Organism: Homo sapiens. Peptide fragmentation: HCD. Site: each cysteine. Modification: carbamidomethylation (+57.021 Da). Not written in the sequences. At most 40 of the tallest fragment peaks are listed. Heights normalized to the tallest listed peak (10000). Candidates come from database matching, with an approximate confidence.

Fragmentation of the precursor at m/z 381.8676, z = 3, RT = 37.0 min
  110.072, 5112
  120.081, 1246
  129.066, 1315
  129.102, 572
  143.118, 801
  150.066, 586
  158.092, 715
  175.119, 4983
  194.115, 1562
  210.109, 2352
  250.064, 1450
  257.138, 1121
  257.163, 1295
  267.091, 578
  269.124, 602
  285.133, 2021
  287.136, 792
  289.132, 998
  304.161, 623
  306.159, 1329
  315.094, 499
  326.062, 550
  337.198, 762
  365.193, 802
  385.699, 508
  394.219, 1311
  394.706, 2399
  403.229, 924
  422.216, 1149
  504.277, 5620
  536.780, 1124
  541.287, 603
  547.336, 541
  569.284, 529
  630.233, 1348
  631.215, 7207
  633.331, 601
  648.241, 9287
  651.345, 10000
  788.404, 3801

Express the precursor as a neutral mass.
A neutral mass of 1142.581 Da follows from (m/z − 1.00728) × 3.

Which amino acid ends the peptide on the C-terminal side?
That is arginine (R).

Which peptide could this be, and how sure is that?
1. AGGGIHFTVER (99%)

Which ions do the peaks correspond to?
110.072 imm(H)
120.081 imm(F)
129.066 b2
158.092 a3
175.119 y1
257.138 int. HF-CO
285.133 int. HF
287.136 y2-NH3
304.161 y2
365.193 int. GGIH
385.699 y6-H2O++
394.706 y6++
403.229 y3
504.277 y4
536.780 y10++
633.331 y5-H2O
651.345 y5
788.404 y6

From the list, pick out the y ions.
y1, y2, y3, y4, y5, y6 and y10.

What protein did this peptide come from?
Probable imidazolonepropionase (AMDHD1, Q96NU7), residues 115 to 125.